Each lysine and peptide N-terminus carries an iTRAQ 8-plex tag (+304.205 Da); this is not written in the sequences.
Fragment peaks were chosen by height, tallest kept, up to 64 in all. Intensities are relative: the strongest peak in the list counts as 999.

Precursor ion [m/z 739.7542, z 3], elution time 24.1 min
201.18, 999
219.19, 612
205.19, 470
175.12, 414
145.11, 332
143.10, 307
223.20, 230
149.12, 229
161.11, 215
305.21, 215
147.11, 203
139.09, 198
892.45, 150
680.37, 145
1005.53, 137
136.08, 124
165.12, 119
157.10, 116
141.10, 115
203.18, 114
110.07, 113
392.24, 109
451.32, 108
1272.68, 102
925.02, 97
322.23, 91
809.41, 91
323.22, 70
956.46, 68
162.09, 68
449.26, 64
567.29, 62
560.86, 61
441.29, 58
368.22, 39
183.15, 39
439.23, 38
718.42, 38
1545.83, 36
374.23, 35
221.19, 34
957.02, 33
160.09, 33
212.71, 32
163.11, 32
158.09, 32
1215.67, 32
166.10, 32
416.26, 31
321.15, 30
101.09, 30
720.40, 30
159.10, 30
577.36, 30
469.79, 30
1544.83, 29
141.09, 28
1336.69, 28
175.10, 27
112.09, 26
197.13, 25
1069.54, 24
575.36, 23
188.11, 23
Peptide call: SGKGPIIM(+15.99)ELQTYR
Conf.: tentative
Alternatives: SGKGPILM(+15.99)ELQTYR, tentative
I/L variants: identical fragment masses.
Peak assignments (top candidate): 175.12 = y1+; 305.21 = tag ion; 892.45 = y7-CH4SO+; 680.37 = y5+; 1005.53 = y8-CH4SO+; 136.08 = immonium Y; 392.24 = b1+; 809.41 = y6+; 956.46 = y7+; 449.26 = b2+; 567.29 = y4+; 441.29 = b3++; 439.23 = y3+; 718.42 = p-CH4SO+++; 158.09 = y1-NH3+; 1215.67 = y10-CH4SO+; 321.15 = y2-NH3+; 469.79 = b4++; 1336.69 = y11+; 112.09 = immonium R-NH3; 1069.54 = y8+

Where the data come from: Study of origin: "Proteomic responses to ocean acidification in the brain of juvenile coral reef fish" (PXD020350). Taxon: Acanthochromis polyacanthus. Sample conditions: material: whole brain; time: juvenile, 5 weeks old; extract: protein, tryptic peptides, SCX fractionated; mixed channels: control and elevated CO2 (short-term, long-term, inter-generational) for sensitive and tolerant parental phenotypes. Proteolysis was carried out with trypsin. Acquisition instrument: Q Exactive HF.